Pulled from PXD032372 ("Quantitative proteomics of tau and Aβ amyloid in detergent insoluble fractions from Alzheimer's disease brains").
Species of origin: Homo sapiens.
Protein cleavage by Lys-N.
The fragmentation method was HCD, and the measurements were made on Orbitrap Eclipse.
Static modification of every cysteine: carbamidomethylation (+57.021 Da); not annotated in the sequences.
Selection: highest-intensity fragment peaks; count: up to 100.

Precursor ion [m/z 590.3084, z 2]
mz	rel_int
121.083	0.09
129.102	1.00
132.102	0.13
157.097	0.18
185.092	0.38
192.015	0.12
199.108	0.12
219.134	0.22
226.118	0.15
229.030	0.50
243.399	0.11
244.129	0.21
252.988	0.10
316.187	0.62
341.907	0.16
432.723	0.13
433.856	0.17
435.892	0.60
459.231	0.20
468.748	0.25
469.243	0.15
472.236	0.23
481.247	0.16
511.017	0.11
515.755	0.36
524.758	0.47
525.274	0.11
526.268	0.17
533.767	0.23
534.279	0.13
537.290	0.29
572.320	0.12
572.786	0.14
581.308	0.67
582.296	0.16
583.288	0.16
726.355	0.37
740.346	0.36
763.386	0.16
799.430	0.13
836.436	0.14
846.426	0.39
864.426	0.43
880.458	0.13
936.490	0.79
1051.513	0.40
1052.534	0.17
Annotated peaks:
| m/z | ion |
|---|---|
| 132.102 | y1 +I |
| 219.134 | y2 +S |
| 316.187 | y3 +P |
| 799.430 | y7 |
| 936.490 | y8 +H |
| 468.748 | y8 2+ |
| 1051.513 | y9 +D |
| 244.129 | b2 +KD |
| 537.290 | b4 +HR |
| 763.386 | b6 +PE |
| 864.426 | b7 +T |
| 432.723 | b7 2+ |
| 481.247 | b8 2+ +P |
| 524.758 | b9 2+ +S |
| 226.118 | b2-H2O |
| 846.426 | b7-H2O |
| 472.236 | b8-H2O 2+ |
| 515.755 | b9-H2O 2+ |
| 836.436 | a7 |
| 581.308 | parent-H2O 2+ |
| 157.097 | int(PS-CO) |
| 185.092 | int(PS) |
| 199.108 | int(TP) |
Candidates, best first: {"KDHRPETPSI": "99%"}
Precursor error: -1.8 ppm | Observed mass: 1178.602 Da | Residues the ladder does not order: P5-E6